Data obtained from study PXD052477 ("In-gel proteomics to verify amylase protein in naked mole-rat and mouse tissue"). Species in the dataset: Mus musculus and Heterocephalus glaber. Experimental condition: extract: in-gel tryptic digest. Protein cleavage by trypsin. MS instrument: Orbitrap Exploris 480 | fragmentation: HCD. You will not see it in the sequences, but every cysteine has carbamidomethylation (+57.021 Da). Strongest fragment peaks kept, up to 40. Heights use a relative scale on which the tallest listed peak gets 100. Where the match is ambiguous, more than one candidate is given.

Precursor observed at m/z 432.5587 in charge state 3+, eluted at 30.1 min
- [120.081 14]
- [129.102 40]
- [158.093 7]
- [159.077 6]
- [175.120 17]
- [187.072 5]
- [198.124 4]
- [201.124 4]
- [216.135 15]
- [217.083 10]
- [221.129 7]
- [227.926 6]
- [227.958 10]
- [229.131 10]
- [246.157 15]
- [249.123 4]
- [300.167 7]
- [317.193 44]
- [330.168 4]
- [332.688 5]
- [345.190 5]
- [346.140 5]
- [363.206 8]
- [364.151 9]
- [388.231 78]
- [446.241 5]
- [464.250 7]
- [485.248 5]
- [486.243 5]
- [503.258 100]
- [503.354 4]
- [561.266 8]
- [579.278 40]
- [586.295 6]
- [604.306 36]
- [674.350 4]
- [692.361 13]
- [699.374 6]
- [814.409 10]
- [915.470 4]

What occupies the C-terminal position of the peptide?
R, that is, arginine.

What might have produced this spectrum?
SKFTDLTDAAAR
Estimated probability: 99%
Not ruled out: none

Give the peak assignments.
ion	m/z
Imm-F	120.081
y1-NH3	158.093
int DA-CO	159.077
y1	175.120
int DA	187.072
b2-H2O	198.124
b2	216.135
int TD	217.083
int FT-CO	221.129
y2-NH3	229.131
y2	246.157
int FT	249.123
y3-NH3	300.167
y3	317.193
int TDL	330.168
b3-H2O	345.190
int FTD-H2O	346.140
b3	363.206
int FTD	364.151
y4	388.231
b4-H2O	446.241
b4	464.250
y5-H2O	485.248
y5	503.258
b5	579.278
y6-H2O	586.295
y6	604.306
b6-H2O	674.350
b6	692.361
y7-H2O	699.374
y8-H2O	814.409

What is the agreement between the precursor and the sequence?
The m/z calculates to 432.5579, so the error is +2.0 ppm.

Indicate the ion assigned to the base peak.
m/z 503.258 corresponds to y5, i.e. the last 5 residues (DAAAR), charge 1+.